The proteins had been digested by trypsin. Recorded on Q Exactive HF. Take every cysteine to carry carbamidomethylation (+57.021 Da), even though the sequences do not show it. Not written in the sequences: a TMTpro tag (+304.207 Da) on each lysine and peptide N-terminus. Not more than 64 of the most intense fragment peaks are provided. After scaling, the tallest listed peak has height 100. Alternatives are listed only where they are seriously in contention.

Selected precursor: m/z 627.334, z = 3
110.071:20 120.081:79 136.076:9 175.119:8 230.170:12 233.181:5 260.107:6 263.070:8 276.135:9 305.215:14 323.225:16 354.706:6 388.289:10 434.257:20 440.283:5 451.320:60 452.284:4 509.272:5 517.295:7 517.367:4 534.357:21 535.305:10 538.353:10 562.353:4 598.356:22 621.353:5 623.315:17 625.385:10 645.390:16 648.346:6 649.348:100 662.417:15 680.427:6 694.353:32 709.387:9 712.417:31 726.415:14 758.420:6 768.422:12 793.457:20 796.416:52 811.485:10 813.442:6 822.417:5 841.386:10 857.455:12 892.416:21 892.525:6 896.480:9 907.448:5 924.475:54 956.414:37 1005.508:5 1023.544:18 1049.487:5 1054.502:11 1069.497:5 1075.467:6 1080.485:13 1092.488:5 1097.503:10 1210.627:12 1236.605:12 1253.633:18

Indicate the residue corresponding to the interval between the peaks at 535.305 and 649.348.
The residue mass of asparagine (N) is 114.043, which matches the gap of 114.043.

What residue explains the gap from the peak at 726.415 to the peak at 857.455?
The distance between the peaks is 131.040, which fits the residue mass of methionine (M), 131.040.

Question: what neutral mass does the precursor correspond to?
M = (m/z − 1.00728) × 3 = 1878.980 Da.

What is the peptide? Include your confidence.
ETNFQVMQM[Oxidation]K
Match confidence: very strong

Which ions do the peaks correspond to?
{"y1": 451.32, "y2": 598.36, "y3": 726.42, "y4": 857.46, "b1": 434.26, "b2": 535.31, "b3": 649.35, "b4": 796.42, "b5": 924.48, "b6": 1023.54, "y2-CH4SO": 534.36, "y3-CH4SO": 662.42, "y3-NH3": 709.39, "y4-CH4SO": 793.46, "y5-CH4SO": 892.53, "b2-H2O": 517.30, "b5-NH3": 907.45, "a3": 621.35, "a4": 768.42, "a5": 896.48, "internal MQ": 260.11, "internal FQ": 276.14, "imm(F)": 120.08, "whole tag": 305.22}

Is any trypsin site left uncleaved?
Zero.

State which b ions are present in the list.
b1, b2, b3, b4, b5 and b6.

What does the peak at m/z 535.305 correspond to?
m/z 535.305 corresponds to b2, i.e. the first 2 residues (ET), charge 1+.